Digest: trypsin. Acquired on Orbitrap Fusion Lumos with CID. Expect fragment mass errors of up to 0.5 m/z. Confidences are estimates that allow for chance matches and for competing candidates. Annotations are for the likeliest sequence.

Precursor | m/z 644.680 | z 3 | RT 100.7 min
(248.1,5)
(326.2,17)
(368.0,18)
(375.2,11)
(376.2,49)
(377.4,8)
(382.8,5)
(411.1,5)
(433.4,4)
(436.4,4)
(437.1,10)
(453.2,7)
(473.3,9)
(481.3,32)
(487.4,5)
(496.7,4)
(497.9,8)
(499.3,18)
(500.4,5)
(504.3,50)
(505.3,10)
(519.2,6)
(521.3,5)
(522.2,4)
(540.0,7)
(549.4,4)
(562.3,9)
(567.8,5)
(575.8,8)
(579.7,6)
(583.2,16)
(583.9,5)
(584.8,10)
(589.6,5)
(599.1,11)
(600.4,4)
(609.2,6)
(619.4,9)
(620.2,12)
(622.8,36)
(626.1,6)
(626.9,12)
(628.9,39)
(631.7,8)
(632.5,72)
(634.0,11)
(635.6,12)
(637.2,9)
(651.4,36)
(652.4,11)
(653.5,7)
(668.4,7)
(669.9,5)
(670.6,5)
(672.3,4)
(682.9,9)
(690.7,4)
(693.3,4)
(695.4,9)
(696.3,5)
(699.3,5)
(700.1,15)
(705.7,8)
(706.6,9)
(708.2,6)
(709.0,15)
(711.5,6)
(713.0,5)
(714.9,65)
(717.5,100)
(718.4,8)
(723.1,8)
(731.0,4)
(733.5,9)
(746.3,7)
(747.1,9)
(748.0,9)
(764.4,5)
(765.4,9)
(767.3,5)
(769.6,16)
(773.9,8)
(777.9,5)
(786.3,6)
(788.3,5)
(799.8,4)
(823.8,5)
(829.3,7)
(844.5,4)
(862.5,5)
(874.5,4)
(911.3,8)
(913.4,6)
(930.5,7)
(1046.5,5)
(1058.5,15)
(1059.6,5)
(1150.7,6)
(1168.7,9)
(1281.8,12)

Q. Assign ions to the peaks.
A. 717.5 [y10++], 632.5 [b11-H2O++], 714.9 [b12++], 504.3 [y2+], 376.2 [y1+], 651.4 [y3+], 481.3 [b4-H2O+], 499.3 [b4+], 326.2 [y3++], 652.4 [y3+ isotope], 584.8 [b10++], 505.3 [y2+ isotope], 695.4 [b6+], 619.4 [y8++], 1168.7 [b10+], 562.3 [y7++], 575.8 [b10-H2O++], 497.9 [y6++], 377.4 [y1+ isotope], 773.9 [y11++], 500.4 [b4+ isotope], 764.4 [y4+], 696.3 [b6+ isotope], 382.8 [y4++]

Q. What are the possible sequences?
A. EQQLPVNEETLFQK(tmt)
Confidence: 99%
Alternative assignments: n/a

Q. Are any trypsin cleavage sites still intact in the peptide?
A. Zero missed sites.

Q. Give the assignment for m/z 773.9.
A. The ion y11++ accounts for m/z 773.9: the last 11 residues (LPVNEETLFQK), charge 2+.